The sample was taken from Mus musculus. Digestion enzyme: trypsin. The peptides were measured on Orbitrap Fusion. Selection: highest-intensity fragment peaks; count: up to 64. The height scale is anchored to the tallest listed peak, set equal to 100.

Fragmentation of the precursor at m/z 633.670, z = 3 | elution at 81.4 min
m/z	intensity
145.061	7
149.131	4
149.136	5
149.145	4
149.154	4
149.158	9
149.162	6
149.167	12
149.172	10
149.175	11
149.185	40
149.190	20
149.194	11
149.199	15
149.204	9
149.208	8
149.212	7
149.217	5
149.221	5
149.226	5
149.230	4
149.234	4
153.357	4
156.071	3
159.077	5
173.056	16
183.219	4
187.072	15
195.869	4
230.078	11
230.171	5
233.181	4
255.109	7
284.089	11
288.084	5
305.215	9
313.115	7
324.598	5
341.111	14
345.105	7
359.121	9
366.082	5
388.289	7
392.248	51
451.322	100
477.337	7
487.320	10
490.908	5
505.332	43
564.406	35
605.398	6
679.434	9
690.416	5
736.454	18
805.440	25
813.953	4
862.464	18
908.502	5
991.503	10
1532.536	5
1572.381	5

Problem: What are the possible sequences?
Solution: (tmtpro)-SIQGDGEGDGDLK(tmtpro) (confidence 0.99)

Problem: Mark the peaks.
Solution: y1 (451.322) | y2 (564.406) | y3 (679.434) | y4 (736.454) | y6 (908.502) | b1 (392.248) | b2 (505.332) | b4 (690.416) | b5 (805.440) | b6 (862.464) | b7 (991.503) | b2-18 (487.320) | a2 (477.337) | a3 (605.398) | internal-GD-28 (145.061) | internal-GE-28 (159.077) | internal-GD (173.056) | internal-GE (187.072) | internal-GDG (230.078) | internal-DGD (288.084) | internal-GDGD (345.105) | internal-GDGE (359.121) | intact tag (305.215)

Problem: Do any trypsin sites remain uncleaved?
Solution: It has none.

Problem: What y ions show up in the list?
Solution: y1, y2, y3, y4 and y6.